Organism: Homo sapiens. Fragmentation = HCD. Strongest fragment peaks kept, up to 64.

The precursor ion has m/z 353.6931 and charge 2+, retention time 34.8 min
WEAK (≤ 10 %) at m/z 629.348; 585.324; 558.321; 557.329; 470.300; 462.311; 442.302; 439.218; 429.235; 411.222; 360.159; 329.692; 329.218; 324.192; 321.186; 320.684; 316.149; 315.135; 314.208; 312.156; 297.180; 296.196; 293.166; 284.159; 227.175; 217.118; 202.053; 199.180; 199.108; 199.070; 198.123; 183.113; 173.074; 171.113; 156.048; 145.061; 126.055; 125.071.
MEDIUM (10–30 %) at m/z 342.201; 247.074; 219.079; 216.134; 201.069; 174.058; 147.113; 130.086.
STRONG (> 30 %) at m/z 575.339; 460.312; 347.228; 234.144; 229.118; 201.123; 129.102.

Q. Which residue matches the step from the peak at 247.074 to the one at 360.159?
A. Gap 113.085: leucine or isoleucine (L/I), residue mass 113.084.

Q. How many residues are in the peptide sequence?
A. The peptide is 6 residues long.

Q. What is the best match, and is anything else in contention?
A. MDLLSK (very high)

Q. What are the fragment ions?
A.
m/z 234.144: y(2)
m/z 575.339: y(5)
m/z 460.312: y(4)
m/z 347.228: y(3)
m/z 229.118: int. DL
m/z 129.102: y(1)-H2O
m/z 201.123: int. LS
m/z 247.074: b(2)
m/z 216.134: y(2)-H2O
m/z 147.113: y(1)
m/z 219.079: a(2)
m/z 342.201: int. DLL
m/z 130.086: y(1)-NH3
m/z 557.329: y(5)-H2O
m/z 199.180: int. LL-CO
m/z 429.235: int. DLLS
m/z 227.175: int. LL
m/z 360.159: b(3)
m/z 314.208: int. LLS
m/z 329.218: y(3)-H2O
m/z 442.302: y(4)-H2O
m/z 217.118: y(2)-NH3
m/z 296.196: int. LLS-H2O
m/z 183.113: int. LS-H2O

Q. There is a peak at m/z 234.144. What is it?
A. The peak at m/z 234.144 belongs to y(2), i.e. the last 2 residues (SK), charge 1+.

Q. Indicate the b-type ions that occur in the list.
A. b2 and b3.

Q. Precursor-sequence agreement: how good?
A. That is an error of -2.1 ppm, since the calculated m/z is 353.6938.

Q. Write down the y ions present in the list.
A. y1, y2, y3, y4 and y5.